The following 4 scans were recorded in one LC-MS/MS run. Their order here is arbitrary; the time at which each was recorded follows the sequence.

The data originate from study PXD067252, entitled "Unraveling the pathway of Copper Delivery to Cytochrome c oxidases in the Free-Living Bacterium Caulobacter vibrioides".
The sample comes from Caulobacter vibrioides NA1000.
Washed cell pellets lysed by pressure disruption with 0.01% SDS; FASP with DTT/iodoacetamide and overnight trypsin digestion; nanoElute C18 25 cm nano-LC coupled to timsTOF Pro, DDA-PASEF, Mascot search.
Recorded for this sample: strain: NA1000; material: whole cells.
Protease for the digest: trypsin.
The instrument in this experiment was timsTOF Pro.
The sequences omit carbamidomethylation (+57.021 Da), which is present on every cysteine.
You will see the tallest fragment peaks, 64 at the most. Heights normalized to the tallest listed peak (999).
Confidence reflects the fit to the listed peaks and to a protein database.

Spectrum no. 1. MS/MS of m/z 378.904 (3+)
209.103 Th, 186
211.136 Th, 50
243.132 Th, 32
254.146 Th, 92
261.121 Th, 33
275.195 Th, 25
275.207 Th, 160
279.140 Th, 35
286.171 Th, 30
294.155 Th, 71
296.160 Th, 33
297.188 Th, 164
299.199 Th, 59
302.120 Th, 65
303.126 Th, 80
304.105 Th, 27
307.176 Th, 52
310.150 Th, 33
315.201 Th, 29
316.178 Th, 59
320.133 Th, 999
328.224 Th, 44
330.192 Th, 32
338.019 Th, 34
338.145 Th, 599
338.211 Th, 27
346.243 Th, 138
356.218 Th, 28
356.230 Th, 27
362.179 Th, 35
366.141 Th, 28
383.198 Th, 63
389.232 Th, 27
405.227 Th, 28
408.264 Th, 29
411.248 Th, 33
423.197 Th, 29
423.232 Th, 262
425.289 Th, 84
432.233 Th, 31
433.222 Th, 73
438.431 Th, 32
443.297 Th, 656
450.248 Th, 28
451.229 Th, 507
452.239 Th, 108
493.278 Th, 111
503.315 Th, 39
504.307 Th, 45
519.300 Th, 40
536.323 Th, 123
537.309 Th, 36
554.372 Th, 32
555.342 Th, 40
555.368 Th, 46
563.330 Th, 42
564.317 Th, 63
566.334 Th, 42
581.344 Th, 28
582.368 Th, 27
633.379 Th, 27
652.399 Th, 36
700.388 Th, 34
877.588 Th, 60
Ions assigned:
  275.21 y2 +KK
  346.24 y3 +A
  443.30 y4 +P
  209.10 b2 +HA
  338.15 b3 +E
  451.23 b4 +L
  564.32 b5 +L
  425.29 y4-H2O
  320.13 b3-H2O
  433.22 b4-H2O
  310.15 a3
  423.23 a4
  243.13 internal-EL
  356.22 internal-ELL
Assignment: HAELLKPAKK
Conf.: 0.99
Eluted at 15.3 min

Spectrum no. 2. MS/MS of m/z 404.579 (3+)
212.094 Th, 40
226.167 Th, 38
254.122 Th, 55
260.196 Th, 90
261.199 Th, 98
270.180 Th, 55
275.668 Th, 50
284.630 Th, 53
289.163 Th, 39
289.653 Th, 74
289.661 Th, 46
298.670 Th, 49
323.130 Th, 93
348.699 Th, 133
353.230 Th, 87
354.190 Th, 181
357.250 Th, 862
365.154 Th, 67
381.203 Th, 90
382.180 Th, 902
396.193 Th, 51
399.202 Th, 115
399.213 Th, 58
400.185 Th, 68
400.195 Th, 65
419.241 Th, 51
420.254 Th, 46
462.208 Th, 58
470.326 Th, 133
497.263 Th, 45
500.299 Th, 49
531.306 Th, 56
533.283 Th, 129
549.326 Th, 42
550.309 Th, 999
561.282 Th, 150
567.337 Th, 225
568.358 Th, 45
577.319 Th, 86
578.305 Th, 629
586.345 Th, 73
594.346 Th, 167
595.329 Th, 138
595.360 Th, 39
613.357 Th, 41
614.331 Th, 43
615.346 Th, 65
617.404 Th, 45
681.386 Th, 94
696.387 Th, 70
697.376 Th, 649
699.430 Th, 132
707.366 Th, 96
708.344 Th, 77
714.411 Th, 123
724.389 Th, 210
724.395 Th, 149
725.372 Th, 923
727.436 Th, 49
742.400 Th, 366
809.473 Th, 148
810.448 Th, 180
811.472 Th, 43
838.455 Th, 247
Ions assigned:
  260.20 y2 +LK
  357.25 y3 +P
  470.33 y4 +I
  617.40 y5 +F
  399.21 b3 +QNR
  595.33 b5 +PV
  742.40 b6 +F
  381.20 b3-H2O
  382.18 b3-NH3
  577.32 b5-H2O
  578.31 b5-NH3
  289.16 b5-H2O^2
  289.65 b5-NH3^2
  724.39 b6-H2O
  725.37 b6-NH3
  838.46 b7-NH3
  419.24 b7-H2O^2
  567.34 a5
  353.23 internal-RPV
  500.30 internal-RPVF
Assignment: QNRPVFIPLK
Conf.: 0.99
Eluted at 32.3 min

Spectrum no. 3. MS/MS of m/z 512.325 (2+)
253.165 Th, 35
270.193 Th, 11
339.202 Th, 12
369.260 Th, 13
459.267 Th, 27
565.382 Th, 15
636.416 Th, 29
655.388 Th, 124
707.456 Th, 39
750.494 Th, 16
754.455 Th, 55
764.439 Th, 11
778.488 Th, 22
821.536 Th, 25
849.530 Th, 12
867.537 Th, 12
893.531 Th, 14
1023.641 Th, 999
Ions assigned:
  459.27 y5
  655.39 y7 +PV
  754.46 y8 +V
  270.19 b2 +LR
  369.26 b3 +V
  565.38 b5 +PV
  636.42 b6 +A
  707.46 b7 +A
  778.49 b8 +A
  849.53 b9 +A
  893.53 y9-NH3
  253.17 b2-NH3
  750.49 a8
  821.54 a9
  1023.64 prec
  339.20 internal-PVAA
Assignment: LRVPVAAAAR
Conf.: 0.99
Eluted at 24.4 min

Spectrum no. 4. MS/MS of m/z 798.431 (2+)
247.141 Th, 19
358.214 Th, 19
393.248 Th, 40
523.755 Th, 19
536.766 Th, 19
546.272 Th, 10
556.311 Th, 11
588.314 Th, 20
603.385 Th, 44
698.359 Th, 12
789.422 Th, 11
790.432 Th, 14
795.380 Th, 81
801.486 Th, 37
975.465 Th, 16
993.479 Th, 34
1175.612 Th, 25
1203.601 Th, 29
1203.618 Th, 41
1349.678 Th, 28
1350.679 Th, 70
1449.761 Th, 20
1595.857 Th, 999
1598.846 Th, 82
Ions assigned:
  393.25 y3 +FVK
  603.39 y5 +PL
  801.49 y7 +PT
  247.14 b2 +VF
  795.38 b6
  993.48 b8 +PT
  1203.62 b10 +PL
  1350.68 b11 +F
  1449.76 b12 +V
  975.47 b8-H2O
  536.77 b9-H2O^2
  1175.61 a10
  789.42 prec-H2O^2
  1595.86 prec
  358.21 internal-PLF
  556.31 internal-PTPLF
Assignment: VFNYRDPTPLFVK
Conf.: 0.99
Eluted at 36.7 min